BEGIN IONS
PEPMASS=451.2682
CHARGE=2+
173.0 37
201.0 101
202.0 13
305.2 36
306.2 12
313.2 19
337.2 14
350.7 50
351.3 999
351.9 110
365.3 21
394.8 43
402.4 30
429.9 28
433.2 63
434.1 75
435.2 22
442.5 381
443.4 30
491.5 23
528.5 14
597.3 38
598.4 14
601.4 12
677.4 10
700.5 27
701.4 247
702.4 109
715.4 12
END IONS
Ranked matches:
1) LSPDAIPGK[Label:2H(4)] [45%]
Labelled peaks: {"y3": 305.2, "y7": 701.4, "y7^2+": 351.3, "y8^2+": 394.8, "b2": 201.0, "b6": 597.3, "a2": 173.0, "parent-H2O^2+": 442.5, "b6 iso1": 598.4, "y7 iso1": 702.4}

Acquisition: Sample organism: Homo sapiens. Affinity purification of GFP-tagged H/ACA RNP proteins (NAF1, NHP2, GAR1) from inducible HEK293 cells with SILAC labelling against control cells without the tagged protein. The aim is to map the interactome and the assembly intermediates of box H/ACA RNPs. Sample details: strain: Flp-In T-REx 293; material: cells; time: 3 h induction. The proteins underwent trypsin digestion. The peptides were measured on LTQ Orbitrap Elite. The fragment scans are low resolution (about ±0.5 m/z).